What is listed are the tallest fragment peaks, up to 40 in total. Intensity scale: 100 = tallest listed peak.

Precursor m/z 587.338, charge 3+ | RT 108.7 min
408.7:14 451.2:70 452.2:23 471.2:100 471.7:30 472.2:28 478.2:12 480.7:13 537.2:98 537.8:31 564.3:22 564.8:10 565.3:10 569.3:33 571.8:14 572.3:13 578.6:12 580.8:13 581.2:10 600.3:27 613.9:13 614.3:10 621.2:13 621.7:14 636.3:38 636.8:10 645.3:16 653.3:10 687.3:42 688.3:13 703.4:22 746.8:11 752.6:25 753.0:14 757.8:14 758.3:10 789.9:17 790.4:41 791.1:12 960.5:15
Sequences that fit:
1. [TMTpro]-VLWLSGLSEPGAAR (0.90)
PTMs: a TMTpro tag on the N-terminus
Elemental formula: C74[13C]7H131N19[15N]2O22
Calculated monoisotopic mass: 1758.9953 Da
Cleavages seen: 6 of 13
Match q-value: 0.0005
Organism: Homo sapiens
Order taken from the database: V1-W3, L4-G6, P10-A12, A13-R14
Peak assignments:
471.2 y_5
600.3 y_6
687.3 y_7
703.4 b_3
960.5 b_6
537.2 b_7++
580.8 b_8++
645.3 b_9++
757.8 b_12++
636.3 b_9-H2O++
688.3 y_7 iso1

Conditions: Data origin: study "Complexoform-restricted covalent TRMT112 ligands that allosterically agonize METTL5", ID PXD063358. The material is from Homo sapiens. Cleaved with trypsin. Precursor fragmentation: CID. Fragment masses are of low resolution, good to about 0.5 m/z.